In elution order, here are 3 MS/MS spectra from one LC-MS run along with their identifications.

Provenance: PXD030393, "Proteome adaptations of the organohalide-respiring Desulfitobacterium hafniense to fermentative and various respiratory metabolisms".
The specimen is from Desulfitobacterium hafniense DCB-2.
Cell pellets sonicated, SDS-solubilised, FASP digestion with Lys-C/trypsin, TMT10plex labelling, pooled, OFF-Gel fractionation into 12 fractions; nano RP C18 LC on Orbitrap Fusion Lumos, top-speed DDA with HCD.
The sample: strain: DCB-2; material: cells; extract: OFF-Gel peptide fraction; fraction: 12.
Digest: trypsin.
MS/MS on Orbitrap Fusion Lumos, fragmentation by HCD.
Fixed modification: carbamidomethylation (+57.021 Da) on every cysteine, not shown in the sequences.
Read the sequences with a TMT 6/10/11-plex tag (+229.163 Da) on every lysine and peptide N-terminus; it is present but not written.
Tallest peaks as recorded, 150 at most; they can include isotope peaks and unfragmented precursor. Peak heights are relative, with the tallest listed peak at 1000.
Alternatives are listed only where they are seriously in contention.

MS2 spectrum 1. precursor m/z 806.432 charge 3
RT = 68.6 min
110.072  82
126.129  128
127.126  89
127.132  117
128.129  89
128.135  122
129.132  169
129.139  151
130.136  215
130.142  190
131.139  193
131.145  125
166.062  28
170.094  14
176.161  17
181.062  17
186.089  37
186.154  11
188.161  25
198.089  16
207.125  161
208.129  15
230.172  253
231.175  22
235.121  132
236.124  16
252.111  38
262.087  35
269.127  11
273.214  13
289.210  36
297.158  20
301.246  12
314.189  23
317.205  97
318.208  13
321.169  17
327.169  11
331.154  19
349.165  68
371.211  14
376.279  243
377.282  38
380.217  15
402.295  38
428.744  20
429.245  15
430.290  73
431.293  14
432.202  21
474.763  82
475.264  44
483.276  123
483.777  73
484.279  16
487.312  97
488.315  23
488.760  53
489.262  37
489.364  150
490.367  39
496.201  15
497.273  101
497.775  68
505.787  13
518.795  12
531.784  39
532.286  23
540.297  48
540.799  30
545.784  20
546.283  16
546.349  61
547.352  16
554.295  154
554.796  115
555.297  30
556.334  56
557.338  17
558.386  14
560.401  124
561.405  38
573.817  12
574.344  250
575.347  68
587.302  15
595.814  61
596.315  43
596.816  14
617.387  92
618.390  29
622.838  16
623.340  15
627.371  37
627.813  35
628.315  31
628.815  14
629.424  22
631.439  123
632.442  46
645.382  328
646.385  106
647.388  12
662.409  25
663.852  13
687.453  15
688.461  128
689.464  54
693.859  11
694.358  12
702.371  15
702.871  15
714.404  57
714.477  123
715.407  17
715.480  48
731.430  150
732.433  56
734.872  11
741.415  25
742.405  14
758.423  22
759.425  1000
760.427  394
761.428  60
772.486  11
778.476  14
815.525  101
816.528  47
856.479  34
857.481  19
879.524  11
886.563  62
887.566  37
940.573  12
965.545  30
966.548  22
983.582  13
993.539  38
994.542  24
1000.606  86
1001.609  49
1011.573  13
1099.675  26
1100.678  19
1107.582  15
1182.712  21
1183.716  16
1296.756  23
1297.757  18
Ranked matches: {"SLGSANPHNM(+15.99)VNATM(+15.99)AALK": "99%"}
Cleavages seen: 16 of 18
Organism: Desulfitobacterium hafniense
Order not shown by the fragments: V11-A13
Ions assigned: 376.279 y(1), 489.364 y(2), 560.401 y(3), 631.439 y(4), 778.476 y(5), 879.524 y(6), 317.205 b(1), 430.290 b(2), 487.312 b(3), 574.344 b(4), 645.382 b(5), 759.425 b(6), 856.479 b(7), 993.539 b(8), 497.273 b(8)++, 1107.582 b(9), 554.295 b(9)++, 627.813 b(10)++, 714.477 y(5)-CH4SO, 815.525 y(6)-CH4SO, 886.563 y(7)-CH4SO, 1000.606 y(8)-CH4SO, 1099.675 y(9)-CH4SO, 556.334 b(4)-H2O, 627.371 b(5)-H2O, 741.415 b(6)-H2O, 742.405 b(6)-NH3, 488.760 b(8)-NH3++, 545.784 b(9)-NH3++, 289.210 a(1), 402.295 a(2), 546.349 a(4), 617.387 a(5), 731.430 a(6), 965.545 a(8), 186.089 int. AN, 207.125 int. PH-CO, 235.121 int. PH, 252.111 int. HN, 262.087 int. NM(+15.99), 349.165 int. NPH, 496.201 int. PHNM(+15.99), 110.072 imm H, 230.172 tag ion, 126.129 reporter, 127.126 reporter, 127.132 reporter, 128.129 reporter, 128.135 reporter, 129.132 reporter, 129.139 reporter, 130.136 reporter, 130.142 reporter, 131.139 reporter, 131.145 reporter, 208.129 int. PH-CO isotope, 231.175 tag ion isotope, 236.124 int. PH isotope, 318.208 b(1) isotope, 377.282 y(1) isotope, 431.293 b(2) isotope, 488.315 b(3) isotope, 489.262 b(8)-NH3++ isotope, 490.367 y(2) isotope, 497.775 b(8)++ isotope, 546.283 b(9)-NH3++ isotope, 547.352 a(4) isotope, 554.796 b(9)++ isotope, 555.297 b(9)++ 2nd isotope, 557.338 b(4)-H2O isotope, 561.405 y(3) isotope, 575.347 b(4) isotope, 618.390 a(5) isotope, 628.315 b(10)++ isotope, 628.815 b(10)++ 2nd isotope, 632.442 y(4) isotope, 646.385 b(5) isotope, 647.388 b(5) 2nd isotope, 715.480 y(5)-CH4SO isotope, 732.433 a(6) isotope, 760.427 b(6) isotope, 761.428 b(6) 2nd isotope, 816.528 y(6)-CH4SO isotope, 857.481 b(7) isotope, 887.566 y(7)-CH4SO isotope, 966.548 a(8) isotope, 994.542 b(8) isotope, 1001.609 y(8)-CH4SO isotope, 1100.678 y(9)-CH4SO isotope

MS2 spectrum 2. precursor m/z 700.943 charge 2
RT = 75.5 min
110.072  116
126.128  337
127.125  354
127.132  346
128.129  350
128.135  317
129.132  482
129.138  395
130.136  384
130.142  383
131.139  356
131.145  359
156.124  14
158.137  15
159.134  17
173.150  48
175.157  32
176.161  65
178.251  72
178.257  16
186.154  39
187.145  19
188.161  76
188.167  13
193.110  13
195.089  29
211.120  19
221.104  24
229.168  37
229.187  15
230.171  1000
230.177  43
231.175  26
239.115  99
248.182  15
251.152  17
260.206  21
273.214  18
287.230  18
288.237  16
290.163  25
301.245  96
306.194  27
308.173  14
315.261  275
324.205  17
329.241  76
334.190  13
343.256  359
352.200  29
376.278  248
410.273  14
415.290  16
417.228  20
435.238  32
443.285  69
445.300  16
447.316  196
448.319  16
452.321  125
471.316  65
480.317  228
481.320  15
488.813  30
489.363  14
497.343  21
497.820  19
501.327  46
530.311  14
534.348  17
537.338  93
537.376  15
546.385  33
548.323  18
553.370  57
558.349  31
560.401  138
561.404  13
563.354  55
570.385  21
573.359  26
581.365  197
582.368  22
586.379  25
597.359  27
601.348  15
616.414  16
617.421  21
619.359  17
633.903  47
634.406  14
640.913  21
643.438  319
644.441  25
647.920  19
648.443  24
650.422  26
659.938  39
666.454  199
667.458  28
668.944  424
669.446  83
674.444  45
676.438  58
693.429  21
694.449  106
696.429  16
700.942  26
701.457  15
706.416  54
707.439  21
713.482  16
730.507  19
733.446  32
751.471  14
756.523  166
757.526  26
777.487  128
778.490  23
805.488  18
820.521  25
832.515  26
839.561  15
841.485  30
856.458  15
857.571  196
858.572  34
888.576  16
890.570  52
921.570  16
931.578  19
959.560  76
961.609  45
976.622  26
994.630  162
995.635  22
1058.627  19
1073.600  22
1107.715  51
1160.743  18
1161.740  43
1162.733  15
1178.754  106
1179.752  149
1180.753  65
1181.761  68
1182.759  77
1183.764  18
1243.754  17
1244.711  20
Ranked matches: {"LHTIM(+15.99)LAK": "99%"}
Cleavages seen: 7 of 7
Organism: Desulfitobacterium hafniense
Order not shown by the fragments: none
Ions assigned: 376.278 y(1), 447.316 y(2), 560.401 y(3), 707.439 y(4), 820.521 y(5), 921.570 y(6), 1058.627 y(7), 343.256 b(1), 480.317 b(2), 581.365 b(3), 694.449 b(4), 841.485 b(5), 643.438 y(4)-CH4SO, 756.523 y(5)-CH4SO, 857.571 y(6)-CH4SO, 994.630 y(7)-CH4SO, 563.354 b(3)-H2O, 676.438 b(4)-H2O, 777.487 b(5)-CH4SO, 890.570 b(6)-CH4SO, 961.609 b(7)-CH4SO, 315.261 a(1), 452.321 a(2), 553.370 a(3), 666.454 a(4), 668.944 precursor-CH4SO++, 700.942 precursor++, 334.190 int. HTI-H2O, 352.200 int. HTI, 110.072 imm H, 230.171 tag ion, 126.128 reporter, 127.125 reporter, 127.132 reporter, 128.129 reporter, 128.135 reporter, 129.132 reporter, 129.138 reporter, 130.136 reporter, 130.142 reporter, 131.139 reporter, 131.145 reporter, 231.175 tag ion isotope, 448.319 y(2) isotope, 481.320 b(2) isotope, 561.404 y(3) isotope, 582.368 b(3) isotope, 644.441 y(4)-CH4SO isotope, 667.458 a(4) isotope, 669.446 precursor-CH4SO++ isotope, 757.526 y(5)-CH4SO isotope, 778.490 b(5)-CH4SO isotope, 858.572 y(6)-CH4SO isotope, 995.635 y(7)-CH4SO isotope
Probably mixed in: VNPGVCGLK (2+, m/z 701.42): 443.285 b(2), 489.363 y(2), 546.385 y(3), 597.359 b(4), 696.429 b(5), 706.416 y(4), 805.488 y(5), 856.458 b(6), 959.560 y(7), 1073.600 y(8)

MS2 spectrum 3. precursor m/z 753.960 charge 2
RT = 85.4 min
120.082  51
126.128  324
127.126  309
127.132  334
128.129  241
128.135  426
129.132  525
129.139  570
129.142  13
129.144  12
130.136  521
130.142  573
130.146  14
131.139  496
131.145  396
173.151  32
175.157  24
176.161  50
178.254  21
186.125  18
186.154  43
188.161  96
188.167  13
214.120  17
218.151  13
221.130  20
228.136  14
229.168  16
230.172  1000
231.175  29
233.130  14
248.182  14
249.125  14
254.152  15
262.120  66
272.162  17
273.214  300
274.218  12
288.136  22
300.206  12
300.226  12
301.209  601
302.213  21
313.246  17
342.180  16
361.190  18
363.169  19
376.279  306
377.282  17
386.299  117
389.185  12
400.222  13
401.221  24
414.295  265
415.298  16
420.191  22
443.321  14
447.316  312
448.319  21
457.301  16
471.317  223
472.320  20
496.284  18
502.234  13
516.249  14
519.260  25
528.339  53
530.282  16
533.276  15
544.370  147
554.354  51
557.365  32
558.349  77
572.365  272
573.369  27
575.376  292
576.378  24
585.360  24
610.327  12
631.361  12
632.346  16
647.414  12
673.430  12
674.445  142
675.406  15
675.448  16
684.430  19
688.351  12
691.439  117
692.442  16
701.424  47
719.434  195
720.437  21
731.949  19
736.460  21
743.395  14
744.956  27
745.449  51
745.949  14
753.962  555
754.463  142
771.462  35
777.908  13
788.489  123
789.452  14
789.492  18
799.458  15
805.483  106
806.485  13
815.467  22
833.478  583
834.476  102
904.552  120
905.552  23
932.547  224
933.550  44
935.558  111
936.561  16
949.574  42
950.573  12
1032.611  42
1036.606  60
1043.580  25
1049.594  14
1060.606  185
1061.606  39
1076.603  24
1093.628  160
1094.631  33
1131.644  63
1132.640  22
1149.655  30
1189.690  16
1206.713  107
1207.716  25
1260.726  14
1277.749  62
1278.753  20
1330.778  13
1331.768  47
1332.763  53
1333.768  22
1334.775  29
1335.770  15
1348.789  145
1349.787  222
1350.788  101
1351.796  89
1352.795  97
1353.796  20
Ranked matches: {"ALGTFNVQAK": "99%"}
Cleavages seen: 9 of 9
Organism: Desulfitobacterium hafniense
Order not shown by the fragments: none
Ions assigned: 376.279 y(1), 447.316 y(2), 575.376 y(3), 674.445 y(4), 788.489 y(5), 935.558 y(6), 1036.606 y(7), 1093.628 y(8), 1206.713 y(9), 301.209 b(1), 414.295 b(2), 471.317 b(3), 572.365 b(4), 719.434 b(5), 833.478 b(6), 932.547 b(7), 1060.606 b(8), 1131.644 b(9), 557.365 y(3)-H2O, 558.349 y(3)-NH3, 771.462 y(5)-NH3, 1076.603 y(8)-NH3, 1189.690 y(9)-NH3, 554.354 b(4)-H2O, 701.424 b(5)-H2O, 815.467 b(6)-H2O, 1043.580 b(8)-NH3, 273.214 a(1), 386.299 a(2), 443.321 a(3), 544.370 a(4), 691.439 a(5), 805.483 a(6), 904.552 a(7), 1032.611 a(8), 744.956 precursor-H2O++, 745.449 precursor-NH3++, 753.962 precursor++, 186.125 int. NV-CO, 214.120 int. NV, 221.130 int. TF-CO, 228.136 int. VQ, 249.125 int. TF, 254.152 int. LGT-H2O, 262.120 int. FN, 272.162 int. LGT, 342.180 int. NVQ, 361.190 int. FNV, 363.169 int. TFN, 420.191 int. GTFN, 120.082 imm F, 230.172 tag ion, 126.128 reporter, 127.126 reporter, 127.132 reporter, 128.129 reporter, 128.135 reporter, 129.132 reporter, 129.139 reporter, 129.142 reporter, 129.144 reporter, 130.136 reporter, 130.142 reporter, 130.146 reporter, 131.139 reporter, 131.145 reporter, 231.175 tag ion isotope, 274.218 a(1) isotope, 302.213 b(1) isotope, 377.282 y(1) isotope, 415.298 b(2) isotope, 448.319 y(2) isotope, 472.320 b(3) isotope, 573.369 b(4) isotope, 576.378 y(3) isotope, 675.448 y(4) isotope, 692.442 a(5) isotope, 720.437 b(5) isotope, 745.949 precursor-NH3++ isotope, 754.463 precursor++ isotope, 789.492 y(5) isotope, 806.485 a(6) isotope, 834.476 b(6) isotope, 905.552 a(7) isotope, 933.550 b(7) isotope, 936.561 y(6) isotope, 1061.606 b(8) isotope, 1094.631 y(8) isotope, 1132.640 b(9) isotope, 1207.716 y(9) isotope